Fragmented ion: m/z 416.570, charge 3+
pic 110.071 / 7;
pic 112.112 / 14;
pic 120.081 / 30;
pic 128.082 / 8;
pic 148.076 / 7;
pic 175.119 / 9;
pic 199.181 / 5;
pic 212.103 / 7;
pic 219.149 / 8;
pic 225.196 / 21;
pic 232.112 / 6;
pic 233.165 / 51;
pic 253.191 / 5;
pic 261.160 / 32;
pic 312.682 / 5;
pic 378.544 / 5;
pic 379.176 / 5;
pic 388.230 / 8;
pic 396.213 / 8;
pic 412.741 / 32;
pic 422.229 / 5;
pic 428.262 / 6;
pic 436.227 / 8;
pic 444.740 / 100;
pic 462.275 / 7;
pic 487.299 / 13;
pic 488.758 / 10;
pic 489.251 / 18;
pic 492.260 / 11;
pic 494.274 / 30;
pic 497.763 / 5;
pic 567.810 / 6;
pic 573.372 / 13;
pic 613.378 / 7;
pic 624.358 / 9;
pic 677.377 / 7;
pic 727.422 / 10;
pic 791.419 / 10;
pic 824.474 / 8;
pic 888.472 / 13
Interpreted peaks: 120.08 [imm F]; 175.12 [y1]; 212.10 [internal-PN]; 233.17 [a2]; 261.16 [b2]; 379.18 [y3]; 396.21 [y6(2+)]; 412.74 [y7-CH4SO(2+)]; 428.26 [y4-CH4SO]; 436.23 [y7-NH3(2+)]; 444.74 [y7(2+)]; 462.28 [y8-CH4SO(2+)]; 492.26 [y4]; 494.27 [y8(2+)]; 567.81 [y9(2+)]; 613.38 [y5-CH4SO]; 677.38 [y5]; 727.42 [y6-CH4SO]; 791.42 [y6]; 824.47 [y7-CH4SO]; 888.47 [y7]
Proposed sequence: LFVPNK[Carbamidomethyl]LM[Oxidation]GR - 90%
Formula: C56H94N16O14S | Calculated mass: 1246.6856 Da | Explained intensity: 70% | Backbone bonds with an ion: 8 of 9 | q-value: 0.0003 | Protein match: Condensin complex subunit 1 (dpy-28, Q9U2M1)

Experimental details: Species sampled: Caenorhabditis elegans. Sample details: treatment: BS3 cross-linking; dose: 0.5 mM BS3; extract: in-gel trypsin digest of cross-linked bands. For digestion, trypsin was used. Recorded on Orbitrap Ascend.